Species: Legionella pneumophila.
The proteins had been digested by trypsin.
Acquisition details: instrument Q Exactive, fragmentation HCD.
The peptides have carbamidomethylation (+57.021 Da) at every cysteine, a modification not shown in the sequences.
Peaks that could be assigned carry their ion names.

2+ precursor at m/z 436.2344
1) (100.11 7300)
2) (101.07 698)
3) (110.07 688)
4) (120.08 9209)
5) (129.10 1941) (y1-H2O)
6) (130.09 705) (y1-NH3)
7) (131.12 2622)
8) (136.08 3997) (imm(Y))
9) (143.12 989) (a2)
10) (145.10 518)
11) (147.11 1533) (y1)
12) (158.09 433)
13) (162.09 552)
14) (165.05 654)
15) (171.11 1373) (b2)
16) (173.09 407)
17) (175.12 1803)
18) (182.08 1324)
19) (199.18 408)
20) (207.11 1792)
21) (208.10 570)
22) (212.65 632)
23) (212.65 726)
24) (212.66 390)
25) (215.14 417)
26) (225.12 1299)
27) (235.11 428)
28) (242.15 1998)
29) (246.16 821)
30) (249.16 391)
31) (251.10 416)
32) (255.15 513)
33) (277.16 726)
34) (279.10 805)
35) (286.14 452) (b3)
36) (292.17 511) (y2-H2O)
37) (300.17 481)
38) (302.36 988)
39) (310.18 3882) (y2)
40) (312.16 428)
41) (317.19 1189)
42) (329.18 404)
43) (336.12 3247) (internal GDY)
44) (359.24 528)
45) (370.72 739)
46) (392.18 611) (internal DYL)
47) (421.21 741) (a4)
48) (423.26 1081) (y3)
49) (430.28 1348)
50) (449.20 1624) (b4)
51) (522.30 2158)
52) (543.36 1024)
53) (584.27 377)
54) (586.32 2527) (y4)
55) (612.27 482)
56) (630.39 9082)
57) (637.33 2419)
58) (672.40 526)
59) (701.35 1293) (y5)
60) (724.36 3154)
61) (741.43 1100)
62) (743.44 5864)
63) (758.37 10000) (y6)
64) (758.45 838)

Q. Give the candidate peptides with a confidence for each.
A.
1) IGDYLYK - 0.99

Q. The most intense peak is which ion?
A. The peak at m/z 758.37 comes from y6, that is, the last 6 residues (GDYLYK), charge 1+.